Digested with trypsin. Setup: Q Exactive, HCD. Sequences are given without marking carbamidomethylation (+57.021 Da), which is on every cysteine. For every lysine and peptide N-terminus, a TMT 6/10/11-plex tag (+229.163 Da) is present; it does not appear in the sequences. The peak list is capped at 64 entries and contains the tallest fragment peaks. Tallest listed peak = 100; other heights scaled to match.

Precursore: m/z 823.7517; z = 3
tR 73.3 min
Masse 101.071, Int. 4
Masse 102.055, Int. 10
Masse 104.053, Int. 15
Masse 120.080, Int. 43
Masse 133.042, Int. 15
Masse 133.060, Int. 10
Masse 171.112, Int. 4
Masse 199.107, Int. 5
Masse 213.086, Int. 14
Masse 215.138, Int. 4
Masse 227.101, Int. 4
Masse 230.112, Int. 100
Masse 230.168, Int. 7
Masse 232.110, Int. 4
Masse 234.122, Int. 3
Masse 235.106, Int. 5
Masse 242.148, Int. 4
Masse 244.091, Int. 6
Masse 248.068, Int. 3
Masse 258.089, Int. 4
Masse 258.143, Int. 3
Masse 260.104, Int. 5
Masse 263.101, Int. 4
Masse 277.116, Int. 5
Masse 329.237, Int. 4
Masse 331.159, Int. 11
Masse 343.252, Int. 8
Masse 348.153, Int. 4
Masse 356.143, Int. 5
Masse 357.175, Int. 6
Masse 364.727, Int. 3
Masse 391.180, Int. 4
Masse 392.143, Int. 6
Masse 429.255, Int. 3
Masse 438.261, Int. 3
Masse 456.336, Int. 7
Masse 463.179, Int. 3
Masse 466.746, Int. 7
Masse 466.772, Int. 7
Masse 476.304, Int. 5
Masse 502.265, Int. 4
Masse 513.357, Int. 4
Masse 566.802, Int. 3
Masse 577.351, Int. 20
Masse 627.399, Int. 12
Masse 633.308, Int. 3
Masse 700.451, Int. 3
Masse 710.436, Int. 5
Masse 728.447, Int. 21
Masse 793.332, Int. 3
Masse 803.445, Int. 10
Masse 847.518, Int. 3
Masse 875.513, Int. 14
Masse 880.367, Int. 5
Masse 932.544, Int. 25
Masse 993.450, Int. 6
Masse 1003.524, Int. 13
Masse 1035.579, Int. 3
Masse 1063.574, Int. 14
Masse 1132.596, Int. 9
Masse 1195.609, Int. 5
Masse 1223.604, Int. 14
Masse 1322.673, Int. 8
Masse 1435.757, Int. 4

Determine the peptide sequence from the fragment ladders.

Precursor at m/z 823.7517 and 3+, hence neutral mass 2468.233 Da.

y series, C-terminal residue first, counted from water plus a proton (19.018):
y1 133.060: +114.042 = N
y2 230.112: +97.052 = P
y3 331.159: +101.047 = T
Last y ion to MH+: 2138.08 = a stretch of undetermined residues

Series: b; read from: N-terminus; start: a proton (1.007):
b1 343.252: +342.245 = L/I with the terminal +229.16
b2 456.336: +113.084 = L/I
b3 513.357: +57.021 = G
b4 627.399: +114.042 = N
b5 728.447: +101.048 = T
b6 875.513: +147.066 = F
b8 1063.574: +188.061 = a mass that would fit G + M, or S + T
b9 1223.604: +160.030 = C(+57.02)
b10 1322.673: +99.069 = V
b11 1435.757: +113.084 = L/I

From b 1435.757, y 331.159 and the neutral mass: 703.33 = a stretch of undetermined residues

Putting the steps together: LLGNTF<gap 188.061>CVL<gap 703.33>TPN. This is not a full sequence. Leu and Ile weigh the same, so both are written L.

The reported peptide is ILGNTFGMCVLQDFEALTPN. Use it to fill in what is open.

188.061 = GM (calculated 188.062)
703.33 = QDFEAL (calculated 703.318)
The whole peptide comes to 2468.228 Da, against 2468.233 measured.

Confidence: 99%
Peak identities:
m/z 133.060: y1
m/z 230.112: y2
m/z 331.159: y3
m/z 343.252: b1
m/z 456.336: b2
m/z 513.357: b3
m/z 627.399: b4
m/z 728.447: b5
m/z 875.513: b6
m/z 1063.574: b8
m/z 1223.604: b9
m/z 1322.673: b10
m/z 1435.757: b11
m/z 213.086: y2-NH3
m/z 710.436: b5-H2O
m/z 700.451: a5
m/z 847.518: a6
m/z 1035.579: a8
m/z 1195.609: a9
m/z 171.112: LG internal
m/z 199.107: TP internal
m/z 215.138: LT internal
m/z 232.110: CV-CO internal
m/z 235.106: DF-CO internal
m/z 242.148: LQ internal
m/z 244.091: QD internal
m/z 260.104: CV internal
m/z 263.101: DF internal
m/z 277.116: FE internal
m/z 348.153: FEA internal
m/z 357.175: LQD internal
m/z 392.143: DFE internal
m/z 463.179: DFEA internal
m/z 101.071: imm Q
m/z 102.055: imm E
m/z 104.053: imm M
m/z 120.080: imm F
m/z 133.042: imm C(cam)
m/z 230.168: intact tag